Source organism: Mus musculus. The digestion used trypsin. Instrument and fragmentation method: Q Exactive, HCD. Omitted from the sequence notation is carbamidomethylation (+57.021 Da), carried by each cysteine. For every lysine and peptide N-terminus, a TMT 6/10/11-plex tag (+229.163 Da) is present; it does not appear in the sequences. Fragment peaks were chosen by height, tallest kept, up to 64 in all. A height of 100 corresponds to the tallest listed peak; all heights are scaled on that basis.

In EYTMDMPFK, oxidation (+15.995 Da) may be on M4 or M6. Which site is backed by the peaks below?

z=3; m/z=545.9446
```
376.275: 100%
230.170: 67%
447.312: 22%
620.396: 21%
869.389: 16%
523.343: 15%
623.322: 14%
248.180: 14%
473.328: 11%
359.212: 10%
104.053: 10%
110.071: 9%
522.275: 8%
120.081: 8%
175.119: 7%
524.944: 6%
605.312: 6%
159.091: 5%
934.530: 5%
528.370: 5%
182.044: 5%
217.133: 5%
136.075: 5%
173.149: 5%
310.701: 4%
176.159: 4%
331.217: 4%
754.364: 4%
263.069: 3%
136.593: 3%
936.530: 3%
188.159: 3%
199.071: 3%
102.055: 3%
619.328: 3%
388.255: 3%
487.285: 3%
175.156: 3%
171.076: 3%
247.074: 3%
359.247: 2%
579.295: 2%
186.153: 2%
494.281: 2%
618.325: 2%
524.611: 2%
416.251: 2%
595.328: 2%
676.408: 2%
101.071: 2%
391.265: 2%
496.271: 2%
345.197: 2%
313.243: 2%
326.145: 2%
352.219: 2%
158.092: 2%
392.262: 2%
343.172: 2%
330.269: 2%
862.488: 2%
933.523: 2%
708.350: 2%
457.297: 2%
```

It sits on M6: EYTMDM(ox)PFK. Evidence: b4 at 754.364 and b5 at 869.389. Fits M6. Does not fit M4.

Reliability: 99%
Peaks accounted for: 102.06 (imm(E)); 104.05 (imm(M)); 120.08 (imm(F)); 136.08 (imm(Y)); 230.17 (cleaved tag); 247.07 (int(MD)); 263.07 (int(DM(ox))); 310.70 (y3^2); 331.22 (a1); 359.21 (b1); 359.25 (y1-NH3); 376.28 (y1); 494.28 (a2); 522.28 (b2); 523.34 (y2); 524.61 (parent-CH4SO^3); 595.33 (a3); 605.31 (b3-H2O); 620.40 (y3); 623.32 (b3); 754.36 (b4); 869.39 (b5)